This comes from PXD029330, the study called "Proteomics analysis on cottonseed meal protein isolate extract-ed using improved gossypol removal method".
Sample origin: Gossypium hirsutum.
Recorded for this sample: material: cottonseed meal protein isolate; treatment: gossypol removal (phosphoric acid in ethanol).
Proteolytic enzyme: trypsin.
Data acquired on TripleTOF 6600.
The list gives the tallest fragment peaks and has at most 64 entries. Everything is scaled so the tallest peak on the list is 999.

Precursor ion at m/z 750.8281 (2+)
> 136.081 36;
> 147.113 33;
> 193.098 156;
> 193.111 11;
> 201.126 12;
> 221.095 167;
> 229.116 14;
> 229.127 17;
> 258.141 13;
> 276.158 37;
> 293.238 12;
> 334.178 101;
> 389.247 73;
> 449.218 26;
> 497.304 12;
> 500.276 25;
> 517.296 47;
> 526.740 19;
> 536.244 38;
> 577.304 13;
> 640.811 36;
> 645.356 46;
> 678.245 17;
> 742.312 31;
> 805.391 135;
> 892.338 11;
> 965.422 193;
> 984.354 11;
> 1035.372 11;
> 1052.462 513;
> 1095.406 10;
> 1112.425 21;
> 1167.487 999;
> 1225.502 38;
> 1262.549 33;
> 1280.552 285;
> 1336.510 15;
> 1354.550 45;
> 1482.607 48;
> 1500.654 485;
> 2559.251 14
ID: GYIDSC(cam)C(cam)QQLEK
Match confidence: near certain
Other contenders: none
Mods: carbamidomethylation on C6 and carbamidomethylation on C7
Theoretical neutral mass: 1499.6385 Da
Mass error: +2.1 ppm
Explained intensity: 93%
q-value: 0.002
Cleavage: one end was not made by the enzyme
Labelled peaks: 147.113 is y1 | 193.098 is a2 | 221.095 is b2 | 258.141 is y2-H2O | 276.158 is y2 | 334.178 is b3 | 389.247 is y3 | 500.276 is y4-NH3 | 517.296 is y4 | 526.740 is y8++ | 536.244 is b5 | 645.356 is y5 | 678.245 is b6-H2O | 742.312 is precursor-NH3++ | 805.391 is y6 | 965.422 is y7 | 984.354 is b8 | 1052.462 is y8 | 1095.406 is b9-NH3 | 1112.425 is b9 | 1167.487 is y9 | 1225.502 is b10 | 1262.549 is y10-H2O | 1280.552 is y10 | 1336.510 is b11-H2O | 1354.550 is b11 | 1500.654 is precursor